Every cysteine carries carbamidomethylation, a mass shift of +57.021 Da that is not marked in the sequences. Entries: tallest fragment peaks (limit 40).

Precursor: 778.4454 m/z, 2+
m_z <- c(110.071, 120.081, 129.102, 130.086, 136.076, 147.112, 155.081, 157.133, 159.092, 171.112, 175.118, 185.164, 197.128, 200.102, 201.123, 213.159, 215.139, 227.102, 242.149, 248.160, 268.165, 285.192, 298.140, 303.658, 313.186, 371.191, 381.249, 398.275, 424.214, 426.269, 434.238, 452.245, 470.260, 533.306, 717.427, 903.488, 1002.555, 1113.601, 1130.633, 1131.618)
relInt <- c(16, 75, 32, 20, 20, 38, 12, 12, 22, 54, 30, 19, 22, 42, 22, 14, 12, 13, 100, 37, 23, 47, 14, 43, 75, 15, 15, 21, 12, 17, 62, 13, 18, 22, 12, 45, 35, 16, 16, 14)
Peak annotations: y1 147.112 | y2 248.160 | y3 434.238 | y4 533.306 | y6 717.427 | y8 903.488 | y8++ 452.245 | y9 1002.555 | b2 171.112 | b3 242.149 | b4 313.186 | b5 426.269 | y1-H2O 129.102 | y1-NH3 130.086 | y10-NH3 1113.601 | a4 285.192 | a5 398.275 | internal LV-CO 185.164 | internal GAA 200.102 | internal LV 213.159 | internal GEAL 371.191 | Imm-W 159.092
Candidates, best first: {"LGAALQVGEALVWTK": "99%"}
Chemical formula: C72H118N18O20 | Calculated mass: 1554.8770 Da | Share of listed intensity explained: 66% | Backbone bonds with an ion: 11 of 14 | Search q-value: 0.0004 | Source protein: BBSome complex member BBS4 (BBS4, Q96RK4) | Protein positions: 424-438 | Protein's organism: Homo sapiens | Precursor neutral mass: 1554.876 Da

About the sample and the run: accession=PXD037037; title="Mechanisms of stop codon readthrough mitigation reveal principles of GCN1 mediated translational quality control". The study covers Caenorhabditis elegans and Homo sapiens. The proteins were cleaved with trypsin. Instrument: Q Exactive HF (fragmentation by HCD).